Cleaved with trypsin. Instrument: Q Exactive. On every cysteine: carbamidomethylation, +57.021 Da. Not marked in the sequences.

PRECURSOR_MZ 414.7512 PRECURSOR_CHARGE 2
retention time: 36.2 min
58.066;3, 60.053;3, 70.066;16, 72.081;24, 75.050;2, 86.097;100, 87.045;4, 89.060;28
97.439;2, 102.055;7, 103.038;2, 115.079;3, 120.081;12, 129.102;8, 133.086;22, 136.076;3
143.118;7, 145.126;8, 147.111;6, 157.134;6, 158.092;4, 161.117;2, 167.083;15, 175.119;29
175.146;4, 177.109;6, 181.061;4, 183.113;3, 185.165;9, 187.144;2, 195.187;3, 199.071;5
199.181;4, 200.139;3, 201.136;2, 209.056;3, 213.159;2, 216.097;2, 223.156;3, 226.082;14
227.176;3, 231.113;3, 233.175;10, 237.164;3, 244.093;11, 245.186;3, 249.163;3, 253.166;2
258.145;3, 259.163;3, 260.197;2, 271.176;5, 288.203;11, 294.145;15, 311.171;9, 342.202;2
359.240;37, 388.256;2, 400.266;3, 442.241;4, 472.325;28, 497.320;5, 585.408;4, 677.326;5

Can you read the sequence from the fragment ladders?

Given a precursor m/z of 414.7512 and a charge of 2+, the neutral mass equals 827.488 Da.

Take water plus a proton (19.018) as the start and read the y series from the C-terminus:
y1 175.119: +156.101 = R
y2 288.203: +113.084 = L/I
y3 359.240: +71.037 = A
y4 472.325: +113.085 = L/I
y5 585.408: +113.083 = L/I
Step from the last y ion to MH+: 243.09 = a gap that fits D + Q, or E + N, or G + W (order open)

Combined: <gap 243.09>LLALR. These steps give only the mass of each gap. L = Leu or Ile.

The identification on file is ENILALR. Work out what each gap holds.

EN weighs 243.086, for the gap of 243.09.
Its calculated mass is 827.487 Da, and the precursor gives 827.488.

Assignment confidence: 99%
Fragment matches:
- immonium L/I, 86.10
- a1, 102.06
- y1-NH3, 158.09
- y1, 175.12
- IL-CO internal, 199.18
- a2, 216.10
- b2-H2O, 226.08
- IL internal, 227.18
- b2, 244.09
- y2-NH3, 271.18
- y2, 288.20
- y3, 359.24
- y4, 472.33
- y5, 585.41